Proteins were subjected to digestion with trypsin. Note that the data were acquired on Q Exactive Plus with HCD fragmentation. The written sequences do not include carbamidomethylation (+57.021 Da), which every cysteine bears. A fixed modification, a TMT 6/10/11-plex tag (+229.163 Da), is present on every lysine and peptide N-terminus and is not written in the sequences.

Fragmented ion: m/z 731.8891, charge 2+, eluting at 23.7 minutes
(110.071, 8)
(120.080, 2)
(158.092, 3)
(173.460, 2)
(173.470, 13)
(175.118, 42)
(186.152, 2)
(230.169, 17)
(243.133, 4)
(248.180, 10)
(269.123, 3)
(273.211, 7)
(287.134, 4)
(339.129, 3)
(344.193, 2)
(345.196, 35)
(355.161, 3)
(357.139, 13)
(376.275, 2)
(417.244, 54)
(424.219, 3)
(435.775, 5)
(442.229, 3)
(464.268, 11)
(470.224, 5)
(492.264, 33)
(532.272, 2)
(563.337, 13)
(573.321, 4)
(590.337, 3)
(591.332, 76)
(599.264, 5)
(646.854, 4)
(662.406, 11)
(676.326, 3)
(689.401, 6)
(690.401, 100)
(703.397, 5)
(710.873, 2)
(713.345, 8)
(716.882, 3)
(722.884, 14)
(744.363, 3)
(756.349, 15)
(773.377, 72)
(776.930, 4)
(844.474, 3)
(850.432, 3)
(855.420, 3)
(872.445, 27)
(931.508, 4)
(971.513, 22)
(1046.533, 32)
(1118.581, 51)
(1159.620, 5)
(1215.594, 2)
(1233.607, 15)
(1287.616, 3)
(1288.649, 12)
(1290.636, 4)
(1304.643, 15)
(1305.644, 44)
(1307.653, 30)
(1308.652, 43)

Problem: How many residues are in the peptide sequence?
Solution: Its length is 11 residues.

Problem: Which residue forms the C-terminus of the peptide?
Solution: Arginine, R.

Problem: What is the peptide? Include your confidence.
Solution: DFVVPGSDLER
Certainty: almost certain

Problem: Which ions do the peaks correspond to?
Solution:
imm. F 120.080
y1-NH3 158.092
y1 175.118
cleaved tag 230.169
int(LE) 243.133
y2-NH3 287.134
b1 345.196
int(PGSD) 357.139
y3 417.244
a2 464.268
int(PGSDL) 470.224
b2 492.264
y4 532.272
a3 563.337
b3-H2O 573.321
b3 591.332
int(PGSDLE) 599.264
a4 662.406
y6 676.326
b4 690.401
prec-H2O 2+ 722.884
y7-NH3 756.349
y7 773.377
b6 844.474
y8-NH3 855.420
y8 872.445
b7 931.508
y9 971.513
b8 1046.533
y10 1118.581
b9 1159.620
b10 1288.649

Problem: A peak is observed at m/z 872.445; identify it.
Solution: Ion y8 is the peak at m/z 872.445: the last 8 residues (VPGSDLER), charge 1+.

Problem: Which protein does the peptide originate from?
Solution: Ubiquitin carboxyl-terminal hydrolase (CTHT_0032880, G0S5G5, Chaetomium thermophilum), residues 125 to 135.

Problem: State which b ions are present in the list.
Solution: b1, b2, b3, b4, b6, b7, b8, b9 and b10.